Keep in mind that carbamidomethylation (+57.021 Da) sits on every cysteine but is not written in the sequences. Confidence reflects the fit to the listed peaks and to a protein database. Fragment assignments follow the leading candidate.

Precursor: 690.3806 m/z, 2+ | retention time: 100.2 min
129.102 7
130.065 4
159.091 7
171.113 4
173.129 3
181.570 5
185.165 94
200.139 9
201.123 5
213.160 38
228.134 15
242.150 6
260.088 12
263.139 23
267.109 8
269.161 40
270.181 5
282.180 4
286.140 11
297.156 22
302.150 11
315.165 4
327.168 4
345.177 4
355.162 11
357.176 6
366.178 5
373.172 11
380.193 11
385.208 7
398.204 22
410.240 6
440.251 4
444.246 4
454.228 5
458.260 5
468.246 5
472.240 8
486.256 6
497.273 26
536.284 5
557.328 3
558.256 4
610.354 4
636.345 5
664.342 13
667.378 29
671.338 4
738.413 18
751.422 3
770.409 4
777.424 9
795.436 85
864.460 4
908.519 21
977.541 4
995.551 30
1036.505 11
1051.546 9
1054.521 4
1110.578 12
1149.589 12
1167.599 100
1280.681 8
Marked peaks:
- y2, 269.161
- y3, 398.204
- y4, 497.273
- y5, 610.354
- y6, 667.378
- y7, 738.413
- y8, 795.436
- y9, 908.519
- y10, 995.551
- y11, 1110.578
- y12, 1167.599
- y13, 1280.681
- b2, 213.160
- b3, 270.181
- b4, 385.208
- b5, 472.240
- b9, 770.409
- y3-H2O, 380.193
- y8-H2O, 777.424
- y10-H2O, 977.541
- y12-H2O, 1149.589
- b5-H2O, 454.228
- a2, 185.165
- a5, 444.246
- internal LG, 171.113
- internal SL-CO, 173.129
- internal SL, 201.123
- internal LGA, 242.150
- internal GDS, 260.088
- internal EH, 267.109
- internal LGD, 286.140
- internal VEH, 366.178
- internal LGDS, 373.172
Call: VLGDSLGAGIVEHL (very high, 99%)
PTMs: none
Molecular formula: C61H102N16O20
Calculated mass: 1378.7456 Da
Matched intensity: 75%
Bond coverage: 12 of 13
Organism: Homo sapiens
Neutral mass: 1378.747 Da
Peptide ends: one end was not made by the enzyme

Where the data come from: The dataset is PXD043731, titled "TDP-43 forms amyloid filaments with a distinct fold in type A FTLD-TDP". The specimen is from Homo sapiens. Digestion of the proteins employed chymotrypsin. Fragmentation by HCD; spectra measured on Orbitrap Eclipse.